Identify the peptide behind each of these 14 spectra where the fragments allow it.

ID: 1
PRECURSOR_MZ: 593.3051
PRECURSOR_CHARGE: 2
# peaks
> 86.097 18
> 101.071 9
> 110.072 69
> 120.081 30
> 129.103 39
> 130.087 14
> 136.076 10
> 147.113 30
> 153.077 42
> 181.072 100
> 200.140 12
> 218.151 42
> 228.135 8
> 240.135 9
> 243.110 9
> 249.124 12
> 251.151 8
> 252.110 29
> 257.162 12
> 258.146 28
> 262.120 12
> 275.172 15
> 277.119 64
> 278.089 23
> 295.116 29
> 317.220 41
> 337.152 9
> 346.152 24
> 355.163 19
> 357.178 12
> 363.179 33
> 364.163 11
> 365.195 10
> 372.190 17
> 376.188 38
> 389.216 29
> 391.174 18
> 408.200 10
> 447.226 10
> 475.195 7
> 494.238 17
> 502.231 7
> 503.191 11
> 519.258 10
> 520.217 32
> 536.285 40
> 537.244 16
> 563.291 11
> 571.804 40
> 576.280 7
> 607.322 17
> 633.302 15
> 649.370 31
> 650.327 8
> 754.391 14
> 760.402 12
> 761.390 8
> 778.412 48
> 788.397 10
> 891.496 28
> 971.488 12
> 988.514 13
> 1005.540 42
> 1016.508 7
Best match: [+42.0106]-HN[+0.9840]IEIFNQK
Chance of being right: 55%
Not ruled out: [+42.0106]-HNIEIFNQK at M+1 35%
The 1 Da shift has two readings: isotope or deamidation.
Peak annotations for the first candidate: 147.113 (y1 +K), 275.172 (y2 +Q), 389.216 (y3 +N), 536.285 (y4 +F), 649.370 (y5 +I), 778.412 (y6 +E), 891.496 (y7 +I), 129.103 (y1-H2O), 130.087 (y1-NH3), 257.162 (y2-H2O), 258.146 (y2-NH3), 372.190 (y3-NH3), 519.258 (y4-NH3), 760.402 (y6-H2O), 761.390 (y6-NH3), 988.514 (y8-H2O), 86.097 (imm L/I), 101.071 (imm Q), 110.072 (imm H), 120.081 (imm F)

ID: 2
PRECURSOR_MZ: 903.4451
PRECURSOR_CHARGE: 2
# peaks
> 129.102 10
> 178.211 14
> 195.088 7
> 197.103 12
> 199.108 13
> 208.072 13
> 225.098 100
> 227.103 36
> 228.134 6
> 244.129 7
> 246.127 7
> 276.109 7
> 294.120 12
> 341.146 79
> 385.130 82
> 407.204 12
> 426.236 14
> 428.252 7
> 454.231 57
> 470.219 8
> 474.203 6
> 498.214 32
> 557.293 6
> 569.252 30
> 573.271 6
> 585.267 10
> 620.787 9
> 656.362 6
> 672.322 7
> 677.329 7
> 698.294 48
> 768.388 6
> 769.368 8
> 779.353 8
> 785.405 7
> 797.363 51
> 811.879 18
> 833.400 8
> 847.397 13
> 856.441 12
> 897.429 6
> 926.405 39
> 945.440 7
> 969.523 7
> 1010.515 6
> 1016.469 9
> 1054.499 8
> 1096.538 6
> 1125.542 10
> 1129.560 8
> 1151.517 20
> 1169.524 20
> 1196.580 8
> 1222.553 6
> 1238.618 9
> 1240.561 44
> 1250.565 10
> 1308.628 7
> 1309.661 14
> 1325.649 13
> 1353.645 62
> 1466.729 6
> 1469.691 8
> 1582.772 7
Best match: unknown

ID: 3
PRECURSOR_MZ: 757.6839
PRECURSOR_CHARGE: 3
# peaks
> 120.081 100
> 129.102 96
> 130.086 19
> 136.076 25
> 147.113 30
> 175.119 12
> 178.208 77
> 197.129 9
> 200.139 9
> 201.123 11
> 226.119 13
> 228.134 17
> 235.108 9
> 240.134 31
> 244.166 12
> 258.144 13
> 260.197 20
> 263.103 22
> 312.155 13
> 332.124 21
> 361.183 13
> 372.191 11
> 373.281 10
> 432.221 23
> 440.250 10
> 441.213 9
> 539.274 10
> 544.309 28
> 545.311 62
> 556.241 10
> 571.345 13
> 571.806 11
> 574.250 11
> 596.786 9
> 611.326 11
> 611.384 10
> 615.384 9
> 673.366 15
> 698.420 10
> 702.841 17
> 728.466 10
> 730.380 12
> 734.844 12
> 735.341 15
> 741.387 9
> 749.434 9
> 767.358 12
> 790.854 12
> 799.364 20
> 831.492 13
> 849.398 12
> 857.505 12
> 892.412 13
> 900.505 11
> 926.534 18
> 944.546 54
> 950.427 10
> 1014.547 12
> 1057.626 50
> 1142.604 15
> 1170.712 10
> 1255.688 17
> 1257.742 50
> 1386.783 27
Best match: [-17.0265]-QLFDSVEFEDEKM[+15.9949]QLAGER at M+1
Chance of being right: 99%
Monoisotopic mass: 2269.0209 Da
Peak annotations: 175.119 (y1 +R), 361.183 (y3 +GE), 432.221 (y4 +A), 545.311 (y5 +L), 673.366 (y6 +Q), 539.274 (y9++ +EKM[+15.9949]), 596.786 (y10++ +D), 734.844 (y12++ +FE), 892.412 (y15++ +SVE), 372.191 (b3 +[-17.0265]-QLF), 574.250 (b5 +DS), 702.841 (y12-CH4SO++), 556.241 (b5-H2O), 197.129 (a2), 120.081 (imm F), 735.341 (y12++ iso1)

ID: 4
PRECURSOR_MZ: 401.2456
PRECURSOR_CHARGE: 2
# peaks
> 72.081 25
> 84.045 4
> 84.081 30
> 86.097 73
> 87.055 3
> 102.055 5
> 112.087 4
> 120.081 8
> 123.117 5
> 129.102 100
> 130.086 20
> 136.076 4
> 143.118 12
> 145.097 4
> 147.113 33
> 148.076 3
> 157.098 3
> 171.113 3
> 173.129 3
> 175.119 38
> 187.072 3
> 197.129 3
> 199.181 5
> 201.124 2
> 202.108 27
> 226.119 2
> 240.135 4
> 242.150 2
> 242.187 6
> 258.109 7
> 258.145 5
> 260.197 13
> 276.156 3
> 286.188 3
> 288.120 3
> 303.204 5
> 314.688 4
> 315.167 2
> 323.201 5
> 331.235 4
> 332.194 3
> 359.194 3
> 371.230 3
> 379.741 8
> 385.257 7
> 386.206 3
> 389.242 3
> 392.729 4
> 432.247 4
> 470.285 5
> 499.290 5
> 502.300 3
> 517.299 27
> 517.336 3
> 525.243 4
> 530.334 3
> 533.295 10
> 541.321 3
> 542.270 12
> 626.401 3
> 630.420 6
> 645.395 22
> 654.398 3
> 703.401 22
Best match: [+42.0106]-IKGEALK at M+1
Chance of being right: 90%
Monoisotopic mass: 799.4804 Da
Peak annotations: 147.113 (y1 +K), 260.197 (y2 +L), 331.235 (y3 +A), 517.299 (y5 +GE), 645.395 (y6 +K), 323.201 (y6++), 129.102 (y1-H2O), 130.086 (y1-NH3), 242.187 (y2-H2O), 499.290 (y5-H2O), 314.688 (y6-NH3++), 258.109 (int(GEA)), 315.167 (int(KGE)), 386.206 (int(KGEA)), 84.045 (imm E-H2O), 84.081 (imm K-NH3), 86.097 (imm L/I), 102.055 (imm E)

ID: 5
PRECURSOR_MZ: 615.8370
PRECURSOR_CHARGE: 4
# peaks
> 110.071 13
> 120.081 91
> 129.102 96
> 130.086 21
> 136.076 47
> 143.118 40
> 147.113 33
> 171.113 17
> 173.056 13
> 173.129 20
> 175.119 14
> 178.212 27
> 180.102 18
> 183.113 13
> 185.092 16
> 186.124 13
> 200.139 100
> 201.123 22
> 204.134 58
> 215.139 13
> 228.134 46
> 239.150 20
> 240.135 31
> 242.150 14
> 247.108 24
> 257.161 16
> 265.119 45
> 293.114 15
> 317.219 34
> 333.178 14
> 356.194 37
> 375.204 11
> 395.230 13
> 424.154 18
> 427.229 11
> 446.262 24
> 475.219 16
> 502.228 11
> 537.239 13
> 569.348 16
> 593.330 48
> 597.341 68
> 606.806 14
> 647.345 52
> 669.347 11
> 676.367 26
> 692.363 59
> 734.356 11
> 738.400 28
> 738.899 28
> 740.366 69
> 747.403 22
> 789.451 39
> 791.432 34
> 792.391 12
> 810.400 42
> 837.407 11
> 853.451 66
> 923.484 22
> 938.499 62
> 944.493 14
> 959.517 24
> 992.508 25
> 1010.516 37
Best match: NIQKPPKSDLGDISILM[+15.9949]FEIGK at M+1
Chance of being right: 99%
Monoisotopic mass: 2458.3141 Da
Peak annotations: 147.113 (y1 +K), 204.134 (y2 +G), 317.219 (y3 +I), 446.262 (y4 +E), 593.330 (y5 +F), 740.366 (y6 +M[+15.9949]), 853.451 (y7 +L), 427.229 (y7++), 228.134 (b2 +NI), 356.194 (b3 +Q), 647.345 (b12++), 747.403 (b14++ +IS), 129.102 (y1-H2O), 130.086 (y1-NH3), 186.124 (y2-H2O), 676.367 (y6-CH4SO), 789.451 (y7-CH4SO), 395.230 (y7-CH4SO++), 738.400 (b14-H2O++), 200.139 (a2), 143.118 (int(LG-CO)), 171.113 (int(LG)), 173.056 (int(GD)), 173.129 (int(IS-CO)), 183.113 (int(IS-H2O)), 201.123 (int(IS)), 242.150 (int(IQ)), 257.161 (int(QK)), 424.154 (int(M[+15.9949]FE)), 537.239 (int(LM[+15.9949]FE)), 120.081 (imm F), 738.899 (b14-H2O++ iso1)

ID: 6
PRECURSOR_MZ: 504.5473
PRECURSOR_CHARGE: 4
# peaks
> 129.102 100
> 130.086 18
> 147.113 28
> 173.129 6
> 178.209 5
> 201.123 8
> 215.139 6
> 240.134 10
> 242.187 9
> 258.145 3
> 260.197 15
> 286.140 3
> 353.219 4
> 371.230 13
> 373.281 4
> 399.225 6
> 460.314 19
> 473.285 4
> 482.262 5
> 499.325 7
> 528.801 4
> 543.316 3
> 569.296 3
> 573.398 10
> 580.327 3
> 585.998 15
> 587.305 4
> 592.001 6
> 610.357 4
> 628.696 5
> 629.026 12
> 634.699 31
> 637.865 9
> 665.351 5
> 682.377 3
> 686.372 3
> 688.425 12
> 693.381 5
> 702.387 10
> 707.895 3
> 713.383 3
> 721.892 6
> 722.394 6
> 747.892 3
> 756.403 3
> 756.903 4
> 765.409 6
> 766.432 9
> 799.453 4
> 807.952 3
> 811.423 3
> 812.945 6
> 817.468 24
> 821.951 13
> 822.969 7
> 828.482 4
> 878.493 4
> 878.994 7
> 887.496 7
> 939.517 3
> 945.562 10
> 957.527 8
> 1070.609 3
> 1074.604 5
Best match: unidentified

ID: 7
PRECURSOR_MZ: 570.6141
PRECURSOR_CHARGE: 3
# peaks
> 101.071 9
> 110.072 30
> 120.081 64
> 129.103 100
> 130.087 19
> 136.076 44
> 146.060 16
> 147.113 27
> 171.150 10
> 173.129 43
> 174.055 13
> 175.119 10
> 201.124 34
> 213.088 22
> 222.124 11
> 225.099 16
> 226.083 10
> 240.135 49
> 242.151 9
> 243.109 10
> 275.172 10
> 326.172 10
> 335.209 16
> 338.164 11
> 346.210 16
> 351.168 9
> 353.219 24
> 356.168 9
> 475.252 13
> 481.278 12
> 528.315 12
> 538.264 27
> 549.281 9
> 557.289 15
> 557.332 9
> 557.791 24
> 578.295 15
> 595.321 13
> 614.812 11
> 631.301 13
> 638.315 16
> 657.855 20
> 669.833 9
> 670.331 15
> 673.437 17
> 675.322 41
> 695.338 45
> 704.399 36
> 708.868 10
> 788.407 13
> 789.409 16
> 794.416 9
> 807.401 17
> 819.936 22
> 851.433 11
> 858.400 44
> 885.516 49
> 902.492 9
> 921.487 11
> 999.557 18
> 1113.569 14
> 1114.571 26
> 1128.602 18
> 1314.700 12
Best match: KVLESFM[+15.9949]YGYEAGAK at M+1
Chance of being right: 99%
Monoisotopic mass: 1707.8178 Da
Peak annotations: 147.113 (y1 +K), 275.172 (y3 +GA), 346.210 (y4 +A), 475.252 (y5 +E), 638.315 (y6 +Y), 695.338 (y7 +G), 858.400 (y8 +Y), 557.332 (b5), 704.399 (b6 +F), 851.433 (b7 +M[+15.9949]), 129.103 (y1-H2O), 130.087 (y1-NH3), 201.124 (y2-NH3), 120.081 (imm F), 136.076 (imm Y)

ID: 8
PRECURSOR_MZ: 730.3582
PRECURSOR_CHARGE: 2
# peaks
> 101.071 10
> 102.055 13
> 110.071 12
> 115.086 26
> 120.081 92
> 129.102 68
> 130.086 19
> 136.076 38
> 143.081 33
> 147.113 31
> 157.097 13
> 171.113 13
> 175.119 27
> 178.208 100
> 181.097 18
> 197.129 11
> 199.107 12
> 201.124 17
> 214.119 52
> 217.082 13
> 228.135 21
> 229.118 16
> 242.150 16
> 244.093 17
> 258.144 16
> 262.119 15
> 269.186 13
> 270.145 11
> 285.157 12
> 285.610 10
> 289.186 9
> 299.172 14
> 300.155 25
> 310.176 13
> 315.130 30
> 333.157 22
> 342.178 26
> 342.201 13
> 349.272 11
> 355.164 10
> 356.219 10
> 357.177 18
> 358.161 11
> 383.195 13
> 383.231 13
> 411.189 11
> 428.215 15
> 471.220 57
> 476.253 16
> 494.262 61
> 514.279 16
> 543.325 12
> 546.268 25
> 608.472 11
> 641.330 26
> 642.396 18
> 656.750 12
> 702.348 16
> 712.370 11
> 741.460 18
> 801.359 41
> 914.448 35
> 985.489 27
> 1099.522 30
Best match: [+42.0106]-VAFNAIC[+57.0215]FPSYK at M+1
Chance of being right: 99%
Monoisotopic mass: 1457.7013 Da
Peak annotations: 147.113 (y1 +K), 310.176 (y2 +Y), 494.262 (y4 +PS), 641.330 (y5 +F), 801.359 (y6 +C[+57.0215]), 914.448 (y7 +I), 985.489 (y8 +A), 1099.522 (y9 +N), 129.102 (y1-H2O), 130.086 (y1-NH3), 476.253 (y4-H2O), 342.178 (b3-H2O), 299.172 (int(NAI)), 333.157 (int(AFN)), 120.081 (imm F), 136.076 (imm Y)

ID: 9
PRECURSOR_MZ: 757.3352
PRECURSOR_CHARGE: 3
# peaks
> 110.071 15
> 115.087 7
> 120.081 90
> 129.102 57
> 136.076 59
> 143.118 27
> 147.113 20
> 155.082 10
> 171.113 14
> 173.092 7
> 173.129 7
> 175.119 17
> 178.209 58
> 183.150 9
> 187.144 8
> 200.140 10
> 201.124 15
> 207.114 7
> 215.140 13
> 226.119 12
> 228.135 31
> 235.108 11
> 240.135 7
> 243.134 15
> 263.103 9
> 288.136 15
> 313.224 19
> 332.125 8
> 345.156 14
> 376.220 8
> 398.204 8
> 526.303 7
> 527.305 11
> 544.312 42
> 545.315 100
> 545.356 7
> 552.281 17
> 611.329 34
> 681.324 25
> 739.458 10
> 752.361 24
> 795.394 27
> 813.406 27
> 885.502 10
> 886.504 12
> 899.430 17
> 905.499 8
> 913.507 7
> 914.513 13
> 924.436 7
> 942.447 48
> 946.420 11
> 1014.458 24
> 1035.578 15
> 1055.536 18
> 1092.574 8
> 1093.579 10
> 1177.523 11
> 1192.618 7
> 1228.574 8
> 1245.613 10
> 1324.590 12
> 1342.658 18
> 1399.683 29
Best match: unassigned

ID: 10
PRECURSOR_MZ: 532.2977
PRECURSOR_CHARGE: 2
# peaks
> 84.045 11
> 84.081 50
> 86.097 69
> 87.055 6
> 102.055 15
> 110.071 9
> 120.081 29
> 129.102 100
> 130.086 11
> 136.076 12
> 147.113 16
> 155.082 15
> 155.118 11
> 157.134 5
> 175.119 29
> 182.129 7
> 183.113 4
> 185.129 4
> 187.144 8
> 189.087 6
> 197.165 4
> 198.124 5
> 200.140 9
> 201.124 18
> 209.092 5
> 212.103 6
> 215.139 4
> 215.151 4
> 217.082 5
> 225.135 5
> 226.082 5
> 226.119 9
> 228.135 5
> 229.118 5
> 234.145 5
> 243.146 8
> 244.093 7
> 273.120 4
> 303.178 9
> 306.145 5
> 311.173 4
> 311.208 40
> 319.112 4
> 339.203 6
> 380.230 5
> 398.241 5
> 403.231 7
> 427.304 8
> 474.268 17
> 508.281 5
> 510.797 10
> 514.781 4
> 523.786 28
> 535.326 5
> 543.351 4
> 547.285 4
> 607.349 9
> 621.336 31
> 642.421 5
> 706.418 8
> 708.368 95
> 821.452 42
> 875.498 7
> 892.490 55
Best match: no reliable match

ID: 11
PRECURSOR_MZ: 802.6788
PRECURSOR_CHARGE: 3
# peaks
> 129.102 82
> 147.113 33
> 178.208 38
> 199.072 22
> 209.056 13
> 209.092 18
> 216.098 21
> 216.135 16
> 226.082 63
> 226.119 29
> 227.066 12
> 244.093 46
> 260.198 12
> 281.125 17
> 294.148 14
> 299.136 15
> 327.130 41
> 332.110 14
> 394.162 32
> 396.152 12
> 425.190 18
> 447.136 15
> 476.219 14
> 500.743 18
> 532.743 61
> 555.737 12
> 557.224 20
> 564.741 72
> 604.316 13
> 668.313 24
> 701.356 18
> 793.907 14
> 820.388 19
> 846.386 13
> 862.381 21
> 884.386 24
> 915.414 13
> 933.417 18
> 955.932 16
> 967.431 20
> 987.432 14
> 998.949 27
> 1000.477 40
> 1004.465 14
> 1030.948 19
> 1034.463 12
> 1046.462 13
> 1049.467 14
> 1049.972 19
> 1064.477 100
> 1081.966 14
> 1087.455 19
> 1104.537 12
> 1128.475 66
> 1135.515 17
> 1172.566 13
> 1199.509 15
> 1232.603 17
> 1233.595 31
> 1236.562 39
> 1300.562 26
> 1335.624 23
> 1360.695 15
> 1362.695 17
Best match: ENTSDEDSKVTAPM[+15.9949]TDKDMM[+15.9949]K at M+1
Chance of being right: 85%
Not ruled out: ENTSDEDSKVTAPM[+15.9949]TDKDM[+15.9949]MK at M+1 15%
Localization is not certain.
Monoisotopic mass: 2404.0080 Da
Peak annotations for the first candidate: 147.113 (y1 +K), 294.148 (y2 +M[+15.9949]), 425.190 (y3 +M), 668.313 (y5 +KD), 884.386 (y7 +TD), 1128.475 (y9 +PM[+15.9949]), 564.741 (y9++), 1199.509 (y10 +A), 1300.562 (y11 +T), 987.432 (y17++), 1030.948 (y18++ +S), 244.093 (b2 +EN), 933.417 (b17++), 129.102 (y1-H2O), 476.219 (y4-CH4SO), 604.316 (y5-CH4SO), 820.388 (y7-CH4SO), 967.431 (y8-CH4SO), 1064.477 (y9-CH4SO), 532.743 (y9-CH4SO++), 555.737 (y9-H2O++), 1135.515 (y10-CH4SO), 1236.562 (y11-CH4SO), 1335.624 (y12-CH4SO), 998.949 (y18-CH4SO++), 226.082 (b2-H2O), 227.066 (b2-NH3), 327.130 (b3-H2O), 1087.455 (b10-H2O), 216.098 (a2), 332.110 (int(SDE)), 447.136 (int(SDED))

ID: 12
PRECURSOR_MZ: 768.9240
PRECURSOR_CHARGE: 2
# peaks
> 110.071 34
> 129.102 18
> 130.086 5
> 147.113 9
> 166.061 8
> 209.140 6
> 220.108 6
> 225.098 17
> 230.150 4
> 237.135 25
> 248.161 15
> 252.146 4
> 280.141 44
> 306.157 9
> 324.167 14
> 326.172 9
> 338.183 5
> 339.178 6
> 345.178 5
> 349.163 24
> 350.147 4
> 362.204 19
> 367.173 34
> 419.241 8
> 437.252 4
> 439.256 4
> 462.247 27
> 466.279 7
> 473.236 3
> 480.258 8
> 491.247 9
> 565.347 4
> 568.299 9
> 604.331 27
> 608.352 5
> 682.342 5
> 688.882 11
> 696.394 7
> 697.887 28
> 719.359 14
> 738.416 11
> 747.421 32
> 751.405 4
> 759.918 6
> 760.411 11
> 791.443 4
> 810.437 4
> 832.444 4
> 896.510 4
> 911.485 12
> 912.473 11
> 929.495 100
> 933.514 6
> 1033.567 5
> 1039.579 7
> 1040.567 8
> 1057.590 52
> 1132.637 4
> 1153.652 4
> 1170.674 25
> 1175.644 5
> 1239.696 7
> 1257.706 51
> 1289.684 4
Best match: [+42.0106]-VHSIKPIDLENTK at M+1
Chance of being right: 99%
Monoisotopic mass: 1534.8355 Da
Peak annotations: 147.113 (y1 +K), 248.161 (y2 +T), 362.204 (y3 +N), 491.247 (y4 +E), 604.331 (y5 +L), 719.359 (y6 +D), 832.444 (y7 +I), 929.495 (y8 +P), 1057.590 (y9 +K), 1170.674 (y10 +I), 1257.706 (y11 +S), 697.887 (y12++ +H), 129.102 (y1-H2O), 130.086 (y1-NH3), 230.150 (y2-H2O), 345.178 (y3-NH3), 473.236 (y4-H2O), 911.485 (y8-H2O), 912.473 (y8-NH3), 1039.579 (y9-H2O), 1040.567 (y9-NH3), 1153.652 (y10-NH3), 1239.696 (y11-H2O), 688.882 (y12-H2O++), 338.183 (a3), 759.918 (precursor-NH3++), 225.098 (int(HS)), 326.172 (int(PID)), 439.256 (int(PIDL)), 466.279 (int(HSIK)), 568.299 (int(PIDLE)), 682.342 (int(PIDLEN)), 110.071 (imm H), 760.411 (precursor-NH3++ iso1)

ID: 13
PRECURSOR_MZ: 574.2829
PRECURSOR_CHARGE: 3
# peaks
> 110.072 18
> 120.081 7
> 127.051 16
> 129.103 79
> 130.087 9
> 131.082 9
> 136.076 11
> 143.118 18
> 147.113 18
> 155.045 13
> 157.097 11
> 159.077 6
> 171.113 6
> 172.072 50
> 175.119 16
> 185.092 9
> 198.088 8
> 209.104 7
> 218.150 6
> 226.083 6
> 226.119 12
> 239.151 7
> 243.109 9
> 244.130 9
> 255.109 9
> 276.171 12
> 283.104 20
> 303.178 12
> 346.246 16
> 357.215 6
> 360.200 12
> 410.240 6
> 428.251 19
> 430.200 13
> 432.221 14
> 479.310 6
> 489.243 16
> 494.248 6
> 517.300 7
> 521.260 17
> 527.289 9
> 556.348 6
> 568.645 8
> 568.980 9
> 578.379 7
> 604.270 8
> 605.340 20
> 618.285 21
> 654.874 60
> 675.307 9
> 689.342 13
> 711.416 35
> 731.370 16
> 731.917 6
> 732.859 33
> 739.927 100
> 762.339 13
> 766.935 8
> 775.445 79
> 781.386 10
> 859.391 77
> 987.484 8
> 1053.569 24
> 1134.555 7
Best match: unidentified

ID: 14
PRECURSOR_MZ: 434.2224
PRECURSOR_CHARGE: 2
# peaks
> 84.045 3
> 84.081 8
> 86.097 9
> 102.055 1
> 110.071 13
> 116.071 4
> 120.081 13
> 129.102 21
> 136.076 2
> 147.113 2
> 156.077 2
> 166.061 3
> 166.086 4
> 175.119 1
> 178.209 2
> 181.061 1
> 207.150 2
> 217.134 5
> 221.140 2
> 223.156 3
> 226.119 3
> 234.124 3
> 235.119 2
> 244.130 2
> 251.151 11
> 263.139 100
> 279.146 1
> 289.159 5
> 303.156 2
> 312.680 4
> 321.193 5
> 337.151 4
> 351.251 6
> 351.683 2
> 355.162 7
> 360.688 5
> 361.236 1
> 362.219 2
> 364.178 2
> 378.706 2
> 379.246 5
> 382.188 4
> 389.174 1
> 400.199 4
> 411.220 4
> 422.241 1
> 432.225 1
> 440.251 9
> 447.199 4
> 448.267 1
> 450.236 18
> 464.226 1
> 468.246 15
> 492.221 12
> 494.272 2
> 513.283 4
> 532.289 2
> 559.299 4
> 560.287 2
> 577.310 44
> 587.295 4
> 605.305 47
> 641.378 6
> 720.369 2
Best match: YVTIEN[+0.9840]K
Chance of being right: 80%
Peak annotations: 147.113 (y1 +K), 605.305 (y5), 303.156 (y5++), 263.139 (b2 +YV), 364.178 (b3 +T), 129.102 (y1-H2O), 244.130 (y4-NH3++), 587.295 (y5-H2O), 84.045 (imm E-H2O), 84.081 (imm K-NH3), 86.097 (imm L/I), 102.055 (imm E), 136.076 (imm Y)

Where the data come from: The sample was sourced from Borreliella burgdorferi.